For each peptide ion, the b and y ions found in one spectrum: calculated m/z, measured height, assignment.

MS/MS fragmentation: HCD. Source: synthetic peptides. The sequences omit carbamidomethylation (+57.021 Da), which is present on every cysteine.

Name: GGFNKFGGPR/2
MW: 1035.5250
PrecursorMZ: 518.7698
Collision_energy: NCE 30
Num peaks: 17
115.050 4 b2
175.119 5 y1
262.119 5 b3
272.172 6 y2
329.193 11 y3
331.193 3 y6^2
386.215 49 y4
388.214 23 y7^2
461.748 79 y8^2
490.259 36 y9^2
504.257 16 b5
533.283 100 y5
651.325 13 b6
661.378 2 y6
708.346 3 b7
775.421 34 y7
922.489 7 y8

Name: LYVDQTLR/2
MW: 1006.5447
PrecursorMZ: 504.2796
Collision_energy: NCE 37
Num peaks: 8
175.119 18 y1
277.155 22 b2
288.203 4 y2
389.251 6 y3
517.309 54 y4
632.336 53 y5
731.405 100 y6
894.468 28 y7

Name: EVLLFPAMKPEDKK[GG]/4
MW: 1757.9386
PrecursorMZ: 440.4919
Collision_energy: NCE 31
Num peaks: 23
229.118 19 b2
244.129 2 y5^3
261.156 14 y1
342.202 21 b3
365.690 4 y5^2
386.538 48 y9^3
389.251 8 y2
429.738 6 y6^2
435.560 5 y10^3
455.286 6 b4
495.258 6 y7^2
504.278 7 y3
530.776 25 y8^2
579.303 100 y9^2
602.355 2 b5
633.320 2 y4
652.837 18 y10^2
709.379 3 y11^2
730.373 59 y5
858.468 8 y6
989.508 5 y7
1060.546 4 y8
1157.598 1 y9

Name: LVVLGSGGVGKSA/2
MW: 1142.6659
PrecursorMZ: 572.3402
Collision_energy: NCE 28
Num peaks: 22
177.087 10 y2
213.160 100 b2
305.182 4 y3
312.228 62 b3
362.203 11 y4
416.730 3 y10^2
425.312 8 b4
461.272 2 y5
466.264 15 y11^2
482.334 2 b5
518.293 4 y6
527.816 1 b12^2
569.366 1 b6
575.315 8 y7
662.347 9 y8
683.409 2 b8
719.368 46 y9
782.477 2 b9
832.452 28 y10
931.521 32 y11
967.594 1 b11
1030.589 2 y12

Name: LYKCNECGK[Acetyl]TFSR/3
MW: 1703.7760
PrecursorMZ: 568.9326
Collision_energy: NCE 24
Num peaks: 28
175.119 2 y1
255.637 2 y4^2
262.151 5 y2
277.155 10 b2
340.690 3 y5^2
369.201 4 y6^2
404.687 7 b6^2
409.219 13 y3
449.216 13 y7^2
484.702 6 b7^2
510.267 38 y4
513.213 1 b8^2
513.737 1 y8^2
565.280 2 b4
598.265 6 b9^2
648.789 3 b10^2
650.774 6 y10^2
679.323 3 b5
680.373 8 y5
714.822 100 y11^2
737.394 32 y6
796.353 62 y12^2
808.366 8 b6
897.425 13 y7
968.396 2 b7
1025.418 3 b8
1140.510 1 y9
1300.541 2 y10

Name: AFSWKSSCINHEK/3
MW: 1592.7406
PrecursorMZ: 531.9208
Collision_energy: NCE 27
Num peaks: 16
147.113 2 y1
219.113 15 b2
276.155 2 y2
306.145 2 b3
413.214 2 y3
527.257 5 y4
551.769 15 y9^2
640.341 3 y5
644.809 14 y10^2
688.325 100 y11^2
724.325 1 b12^2
761.859 12 y12^2
800.372 2 y6
887.404 3 y7
974.436 9 y8
1102.531 3 y9

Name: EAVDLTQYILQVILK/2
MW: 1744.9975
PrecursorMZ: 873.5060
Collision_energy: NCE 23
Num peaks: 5
260.197 50 y2
713.492 50 y6
989.639 100 y8
1117.698 100 y9
1218.746 100 y10

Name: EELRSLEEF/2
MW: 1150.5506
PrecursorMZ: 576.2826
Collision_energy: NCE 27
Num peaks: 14
166.086 100 y1
259.092 23 b2
295.129 12 y2
424.171 4 y3
429.222 2 b7^2
493.743 6 b8^2
528.278 6 b4
615.310 5 b5
728.394 27 b6
780.389 11 y6
857.436 95 b7
893.473 22 y7
986.479 73 b8
1022.515 3 y8